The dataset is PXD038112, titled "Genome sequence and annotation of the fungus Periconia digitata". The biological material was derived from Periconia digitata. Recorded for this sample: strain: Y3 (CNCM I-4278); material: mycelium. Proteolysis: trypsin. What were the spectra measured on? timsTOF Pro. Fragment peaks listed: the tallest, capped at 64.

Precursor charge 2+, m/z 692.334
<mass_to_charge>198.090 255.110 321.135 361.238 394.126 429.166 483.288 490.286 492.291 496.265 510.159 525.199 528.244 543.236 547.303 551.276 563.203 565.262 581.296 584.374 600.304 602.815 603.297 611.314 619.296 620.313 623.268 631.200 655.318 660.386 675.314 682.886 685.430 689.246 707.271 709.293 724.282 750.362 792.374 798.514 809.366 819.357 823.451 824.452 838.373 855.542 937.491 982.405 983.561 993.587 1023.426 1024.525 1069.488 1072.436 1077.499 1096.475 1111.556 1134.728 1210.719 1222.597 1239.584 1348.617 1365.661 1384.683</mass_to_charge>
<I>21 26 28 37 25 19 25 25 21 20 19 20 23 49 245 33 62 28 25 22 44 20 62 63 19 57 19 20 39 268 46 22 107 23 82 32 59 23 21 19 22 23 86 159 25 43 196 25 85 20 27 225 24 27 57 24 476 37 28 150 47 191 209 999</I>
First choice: GSQSSNYLGETLK (99%)
Modified residues: none
Monoisotopic mass: 1382.6678 Da
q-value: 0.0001
Fragment assignments: 361.24: y3; 490.29: y4; 547.30: y5; 660.39: y6; 823.45: y7; 937.49: y8; 1024.53: y9; 1111.56: y10; 620.31: y11(2+); 724.28: b7; 1023.43: b10; 1222.60: y11-17; 611.31: y11-18(2+); 655.32: y12-17(2+); 255.11: b3-18; 429.17: b5-18; 819.36: b8-18